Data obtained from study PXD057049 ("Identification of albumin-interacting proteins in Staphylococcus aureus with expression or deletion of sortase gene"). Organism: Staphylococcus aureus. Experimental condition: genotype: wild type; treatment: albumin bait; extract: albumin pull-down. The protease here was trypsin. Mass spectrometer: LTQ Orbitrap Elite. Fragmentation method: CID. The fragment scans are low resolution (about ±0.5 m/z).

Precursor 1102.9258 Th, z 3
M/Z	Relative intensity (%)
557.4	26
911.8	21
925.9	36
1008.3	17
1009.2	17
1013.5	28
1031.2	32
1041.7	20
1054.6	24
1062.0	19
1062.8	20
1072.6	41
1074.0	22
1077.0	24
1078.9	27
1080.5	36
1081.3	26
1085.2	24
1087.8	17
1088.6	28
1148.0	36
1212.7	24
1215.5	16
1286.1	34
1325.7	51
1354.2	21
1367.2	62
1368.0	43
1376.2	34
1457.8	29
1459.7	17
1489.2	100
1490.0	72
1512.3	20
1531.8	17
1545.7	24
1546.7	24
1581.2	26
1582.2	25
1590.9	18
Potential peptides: {"YSKETIRHPETDEIIIRPDELITPEIAK": 0.90}
Modified residues: none
Elemental formula: C147H240N38O48
Calculated monoisotopic mass: 3305.7507 Da
Precursor mass error: +1.5 ppm
Explained intensity: 39%
Observed mass: 3305.756 Da
Matched peaks: [(557.4, "y5"), (925.9, "y16²⁺"), (1013.5, "y9"), (1041.7, "b17²⁺"), (1054.6, "b27³⁺"), (1148.0, "b19²⁺"), (1215.5, "y21²⁺"), (1325.7, "b22²⁺ or b11-NH3"), (1376.2, "b23²⁺"), (1457.8, "b12"), (1489.2, "b25²⁺"), (1545.7, "b26²⁺"), (1581.2, "b27²⁺"), (1590.9, "y14-NH3")]